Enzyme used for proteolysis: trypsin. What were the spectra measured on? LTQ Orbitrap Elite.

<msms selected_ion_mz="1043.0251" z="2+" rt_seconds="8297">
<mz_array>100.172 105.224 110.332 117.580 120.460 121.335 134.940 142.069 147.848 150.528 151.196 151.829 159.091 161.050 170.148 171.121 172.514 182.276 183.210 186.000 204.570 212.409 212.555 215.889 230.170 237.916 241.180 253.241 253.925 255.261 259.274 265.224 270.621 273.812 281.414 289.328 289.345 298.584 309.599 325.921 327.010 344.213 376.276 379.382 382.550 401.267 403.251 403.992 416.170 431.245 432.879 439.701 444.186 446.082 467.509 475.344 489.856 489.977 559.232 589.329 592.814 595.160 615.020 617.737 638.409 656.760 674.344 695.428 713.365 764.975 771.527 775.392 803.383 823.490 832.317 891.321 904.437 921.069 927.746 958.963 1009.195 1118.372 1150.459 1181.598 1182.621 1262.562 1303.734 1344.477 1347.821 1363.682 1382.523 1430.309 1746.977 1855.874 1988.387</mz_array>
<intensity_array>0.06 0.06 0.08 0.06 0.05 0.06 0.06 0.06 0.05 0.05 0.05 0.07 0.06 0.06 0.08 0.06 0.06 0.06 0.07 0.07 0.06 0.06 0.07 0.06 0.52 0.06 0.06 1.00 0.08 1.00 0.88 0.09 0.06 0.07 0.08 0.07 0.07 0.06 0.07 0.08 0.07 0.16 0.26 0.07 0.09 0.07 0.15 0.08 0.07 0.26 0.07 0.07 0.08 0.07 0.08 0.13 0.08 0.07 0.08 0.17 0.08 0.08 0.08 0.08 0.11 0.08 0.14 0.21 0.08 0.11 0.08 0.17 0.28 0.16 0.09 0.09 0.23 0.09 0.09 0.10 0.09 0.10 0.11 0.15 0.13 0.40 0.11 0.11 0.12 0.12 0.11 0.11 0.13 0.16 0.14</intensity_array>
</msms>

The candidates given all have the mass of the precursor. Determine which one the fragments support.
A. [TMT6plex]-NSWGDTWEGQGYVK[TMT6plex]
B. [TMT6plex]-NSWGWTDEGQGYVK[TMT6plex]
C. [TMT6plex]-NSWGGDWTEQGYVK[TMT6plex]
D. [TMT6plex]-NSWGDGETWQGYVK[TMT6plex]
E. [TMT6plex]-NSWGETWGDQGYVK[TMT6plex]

E

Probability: 99%
Annotated peaks: 376.276 (y1); 475.344 (y2); 638.409 (y3); 695.428 (y4); 823.490 (y5); 344.213 (b1); 431.245 (b2); 674.344 (b4); 803.383 (b5); 904.437 (b6); 1262.562 (b9); 403.251 (a2); 589.329 (a3); 775.392 (a5); 159.091 (immonium W); 230.170 (cleaved tag)